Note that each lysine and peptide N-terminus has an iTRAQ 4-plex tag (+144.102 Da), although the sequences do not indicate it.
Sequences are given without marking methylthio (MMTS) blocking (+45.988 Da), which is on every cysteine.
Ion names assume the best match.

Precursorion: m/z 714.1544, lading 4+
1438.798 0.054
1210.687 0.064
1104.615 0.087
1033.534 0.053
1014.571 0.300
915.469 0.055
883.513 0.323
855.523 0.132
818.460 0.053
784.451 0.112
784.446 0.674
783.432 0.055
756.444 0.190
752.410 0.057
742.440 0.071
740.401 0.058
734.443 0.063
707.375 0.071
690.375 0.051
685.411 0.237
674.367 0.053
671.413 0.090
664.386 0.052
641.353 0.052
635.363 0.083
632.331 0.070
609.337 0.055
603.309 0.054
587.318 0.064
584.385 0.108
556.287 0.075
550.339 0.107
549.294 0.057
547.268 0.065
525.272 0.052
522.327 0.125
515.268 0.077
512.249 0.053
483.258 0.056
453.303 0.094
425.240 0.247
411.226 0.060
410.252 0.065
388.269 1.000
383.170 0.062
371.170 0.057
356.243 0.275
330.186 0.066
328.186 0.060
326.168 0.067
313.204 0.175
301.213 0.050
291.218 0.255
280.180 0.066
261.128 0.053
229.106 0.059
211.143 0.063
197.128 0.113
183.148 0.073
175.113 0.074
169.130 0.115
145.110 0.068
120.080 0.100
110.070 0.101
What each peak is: 120.080 is imm F, 145.110 is whole tag, 291.218 is y1, 388.269 is y2, 584.385 is y4, 671.413 is y5, 1104.615 is y10
Interpretation: GPPFAVMPNIKPIVAGTGFSPVPK - 0.60
Precursor neutral mass: 2852.588 Da

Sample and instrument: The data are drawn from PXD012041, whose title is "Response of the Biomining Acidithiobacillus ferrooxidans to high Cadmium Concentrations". Species: Acidithiobacillus ferrooxidans ATCC 53993. Experimental condition: strain: ATCC 53993; material: cells; itraq mix: control (114), adapted to 100 mM CdSO4 (115), 60 min shock in 75 mM CdSO4 (116). For digestion, trypsin was used. Analysis was carried out on TripleTOF 5600.